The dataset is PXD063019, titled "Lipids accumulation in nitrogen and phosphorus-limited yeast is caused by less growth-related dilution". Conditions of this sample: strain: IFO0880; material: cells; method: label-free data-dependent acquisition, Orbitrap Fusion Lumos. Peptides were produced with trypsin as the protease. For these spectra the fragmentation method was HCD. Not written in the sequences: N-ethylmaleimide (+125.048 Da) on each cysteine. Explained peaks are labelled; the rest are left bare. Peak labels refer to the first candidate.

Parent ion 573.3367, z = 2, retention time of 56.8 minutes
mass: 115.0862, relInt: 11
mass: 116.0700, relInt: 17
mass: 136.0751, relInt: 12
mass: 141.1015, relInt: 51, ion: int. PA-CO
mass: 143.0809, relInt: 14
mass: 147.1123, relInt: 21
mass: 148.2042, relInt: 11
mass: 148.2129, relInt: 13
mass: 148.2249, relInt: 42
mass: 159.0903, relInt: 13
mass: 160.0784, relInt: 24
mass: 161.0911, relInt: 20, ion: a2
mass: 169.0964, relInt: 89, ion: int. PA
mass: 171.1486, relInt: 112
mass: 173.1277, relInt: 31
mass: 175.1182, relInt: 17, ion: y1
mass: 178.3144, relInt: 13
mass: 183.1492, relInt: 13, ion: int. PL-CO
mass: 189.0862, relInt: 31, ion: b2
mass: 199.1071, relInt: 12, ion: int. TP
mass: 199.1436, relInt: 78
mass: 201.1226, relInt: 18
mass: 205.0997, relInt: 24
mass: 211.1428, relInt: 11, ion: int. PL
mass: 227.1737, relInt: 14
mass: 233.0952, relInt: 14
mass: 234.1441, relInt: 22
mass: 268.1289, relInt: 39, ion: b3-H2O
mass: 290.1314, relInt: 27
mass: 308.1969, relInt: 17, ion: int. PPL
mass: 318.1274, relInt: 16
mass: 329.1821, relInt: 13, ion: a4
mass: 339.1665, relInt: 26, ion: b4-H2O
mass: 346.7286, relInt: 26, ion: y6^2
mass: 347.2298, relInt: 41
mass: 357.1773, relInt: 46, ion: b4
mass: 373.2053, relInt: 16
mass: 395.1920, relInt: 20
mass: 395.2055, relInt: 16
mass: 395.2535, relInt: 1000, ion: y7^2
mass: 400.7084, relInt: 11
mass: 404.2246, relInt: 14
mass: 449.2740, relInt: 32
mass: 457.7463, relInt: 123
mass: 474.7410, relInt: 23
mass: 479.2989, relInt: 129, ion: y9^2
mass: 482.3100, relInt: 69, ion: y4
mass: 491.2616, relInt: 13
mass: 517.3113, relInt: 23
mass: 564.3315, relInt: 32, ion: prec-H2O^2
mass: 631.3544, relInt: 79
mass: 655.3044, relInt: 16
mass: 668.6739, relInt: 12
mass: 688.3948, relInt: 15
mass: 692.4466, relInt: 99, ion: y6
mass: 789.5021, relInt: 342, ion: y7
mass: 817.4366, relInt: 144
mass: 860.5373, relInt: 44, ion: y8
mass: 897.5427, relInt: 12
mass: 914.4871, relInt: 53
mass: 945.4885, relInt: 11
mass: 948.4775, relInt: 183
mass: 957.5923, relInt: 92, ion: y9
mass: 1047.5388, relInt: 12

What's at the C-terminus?
Arginine [R].

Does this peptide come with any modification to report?
No, nothing to report.

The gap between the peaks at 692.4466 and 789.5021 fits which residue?
Observed 97.0555, residue mass 97.0528, matched to proline (P).

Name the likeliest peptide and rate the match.
STPAPPLPPIR [0.99]

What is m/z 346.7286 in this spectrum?
The peak at m/z 346.7286 is assigned to y6^2, which represents the last 6 residues (PLPPIR), charge 2+.

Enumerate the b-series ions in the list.
b2 and b4.

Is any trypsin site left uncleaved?
No missed cleavages.

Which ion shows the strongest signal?
The peak at m/z 395.2535 comes from y7^2, that is, the last 7 residues (PPLPPIR), charge 2+.